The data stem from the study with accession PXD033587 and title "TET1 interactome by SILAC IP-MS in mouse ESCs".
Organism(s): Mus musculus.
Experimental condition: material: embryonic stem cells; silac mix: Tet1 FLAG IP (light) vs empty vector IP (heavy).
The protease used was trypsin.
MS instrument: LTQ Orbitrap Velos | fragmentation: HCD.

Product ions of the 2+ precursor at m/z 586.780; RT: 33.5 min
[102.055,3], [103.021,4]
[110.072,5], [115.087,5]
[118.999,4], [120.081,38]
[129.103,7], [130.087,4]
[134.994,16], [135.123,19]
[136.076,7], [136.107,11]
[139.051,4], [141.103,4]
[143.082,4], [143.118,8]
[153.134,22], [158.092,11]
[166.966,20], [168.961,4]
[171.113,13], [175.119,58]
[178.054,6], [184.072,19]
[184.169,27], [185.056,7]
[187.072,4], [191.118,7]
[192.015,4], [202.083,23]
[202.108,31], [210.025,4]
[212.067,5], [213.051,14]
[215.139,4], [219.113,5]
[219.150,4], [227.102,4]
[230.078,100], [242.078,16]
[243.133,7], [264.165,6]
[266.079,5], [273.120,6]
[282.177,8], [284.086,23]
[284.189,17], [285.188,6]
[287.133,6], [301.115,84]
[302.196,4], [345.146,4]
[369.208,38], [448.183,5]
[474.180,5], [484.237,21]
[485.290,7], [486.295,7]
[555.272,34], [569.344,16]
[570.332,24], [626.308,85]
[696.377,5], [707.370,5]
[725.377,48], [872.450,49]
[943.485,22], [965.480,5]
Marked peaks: 102.055 immonium E, 115.087 AA-CO internal, 120.081 immonium F, 135.123 y1-H2O, 136.107 y1-NH3, 143.082 AA internal, 143.118 VA-CO internal, 153.134 y1, 171.113 VA internal, 187.072 DA internal, 191.118 AF-CO internal, 202.083 a2, 212.067 b2-H2O, 213.051 b2-NH3, 219.113 AF internal, 230.078 b2, 264.165 y2-H2O, 273.120 a3, 282.177 y2, 284.086 b3-NH3, 301.115 b3, 369.208 y3, 448.183 b4, 484.237 y4, 555.272 y5, 626.308 y6, 707.370 y7-H2O, 725.377 y7, 872.450 y8, 943.485 y9
Best match: NDAFVAADSEK(+6.02)
Posterior probability: 99%
Explained intensity: 65% | Bond coverage: 9 of 10 | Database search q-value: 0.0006 | Protein match: Telomere-associated protein RIF1 (Rif1, Q6PR54) | Species: Mus musculus | Observed mass: 1171.545 Da